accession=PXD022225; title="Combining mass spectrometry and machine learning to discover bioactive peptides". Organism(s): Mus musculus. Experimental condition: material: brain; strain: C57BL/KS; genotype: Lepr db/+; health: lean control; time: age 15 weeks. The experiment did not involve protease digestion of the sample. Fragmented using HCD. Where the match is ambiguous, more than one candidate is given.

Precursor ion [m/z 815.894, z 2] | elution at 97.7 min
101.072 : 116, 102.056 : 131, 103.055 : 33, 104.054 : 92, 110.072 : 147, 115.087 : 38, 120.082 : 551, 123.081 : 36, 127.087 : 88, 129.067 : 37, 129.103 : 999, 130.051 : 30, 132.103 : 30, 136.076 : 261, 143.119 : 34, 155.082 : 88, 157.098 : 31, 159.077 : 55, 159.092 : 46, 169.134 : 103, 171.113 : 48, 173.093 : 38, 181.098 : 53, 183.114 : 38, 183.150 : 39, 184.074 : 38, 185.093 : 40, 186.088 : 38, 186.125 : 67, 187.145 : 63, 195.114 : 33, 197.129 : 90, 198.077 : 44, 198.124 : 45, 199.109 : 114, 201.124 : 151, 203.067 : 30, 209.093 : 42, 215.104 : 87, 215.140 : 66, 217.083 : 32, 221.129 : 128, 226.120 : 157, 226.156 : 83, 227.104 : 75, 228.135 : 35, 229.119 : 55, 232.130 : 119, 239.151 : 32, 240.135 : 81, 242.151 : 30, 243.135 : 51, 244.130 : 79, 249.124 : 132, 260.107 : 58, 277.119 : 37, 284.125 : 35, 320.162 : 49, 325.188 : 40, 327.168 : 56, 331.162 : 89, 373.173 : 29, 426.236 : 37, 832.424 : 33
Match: TFASPTQVFFDSANV
ID confidence: 0.90
Close rivals: n/a
Modified residues: none
Theoretical neutral mass: 1629.7675 Da
Share of listed intensity explained: 22%
Interpreted peaks: 101.072: immonium Q, 120.082: immonium F, 215.104: y2-NH3, 221.129: a2, 232.130: y2, 249.124: b2, 320.162: b3, 373.173: y4-NH3, 832.424: b8